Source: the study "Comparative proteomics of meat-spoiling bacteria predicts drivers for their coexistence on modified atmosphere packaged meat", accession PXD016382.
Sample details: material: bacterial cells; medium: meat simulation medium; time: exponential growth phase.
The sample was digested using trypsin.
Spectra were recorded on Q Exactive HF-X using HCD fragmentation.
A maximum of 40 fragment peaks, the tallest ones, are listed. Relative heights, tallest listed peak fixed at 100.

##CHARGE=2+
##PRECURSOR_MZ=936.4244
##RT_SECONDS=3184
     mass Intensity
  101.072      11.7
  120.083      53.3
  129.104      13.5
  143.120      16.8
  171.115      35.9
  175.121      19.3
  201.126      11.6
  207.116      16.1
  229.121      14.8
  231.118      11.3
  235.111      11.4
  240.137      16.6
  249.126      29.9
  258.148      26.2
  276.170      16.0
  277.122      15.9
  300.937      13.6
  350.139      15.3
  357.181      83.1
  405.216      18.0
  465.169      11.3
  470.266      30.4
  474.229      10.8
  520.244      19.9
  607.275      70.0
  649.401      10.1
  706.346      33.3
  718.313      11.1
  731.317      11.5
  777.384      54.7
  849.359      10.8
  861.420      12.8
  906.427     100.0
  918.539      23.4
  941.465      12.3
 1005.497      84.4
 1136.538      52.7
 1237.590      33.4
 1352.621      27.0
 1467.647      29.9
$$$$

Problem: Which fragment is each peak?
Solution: y1 +R = 175.121 | y2 +T = 276.170 | y5 +SDE = 607.275 | y6 +V = 706.346 | y7 +A = 777.384 | y8 +E = 906.427 | y9 +V = 1005.497 | y10 +M = 1136.538 | y11 +T = 1237.590 | b2 +VA = 171.115 | b3 +S = 258.148 | b4 +F = 405.216 | b5 +D = 520.244 | b13 = 1352.621 | b14 +D = 1467.647 | b3-H2O = 240.137 | b7-H2O = 718.313 | b8-H2O = 849.359 | a2 = 143.120 | int. VE-CO = 201.126 | int. SF-CO = 207.116 | int. VE = 229.121 | int. MV = 231.118 | int. SF = 235.111 | int. SFD = 350.139 | int. SFDD = 465.169 | imm(F) = 120.083

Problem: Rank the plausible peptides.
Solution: VASFDDTMVEAVSDETR
Reliability: highly likely, 90%
Not ruled out: none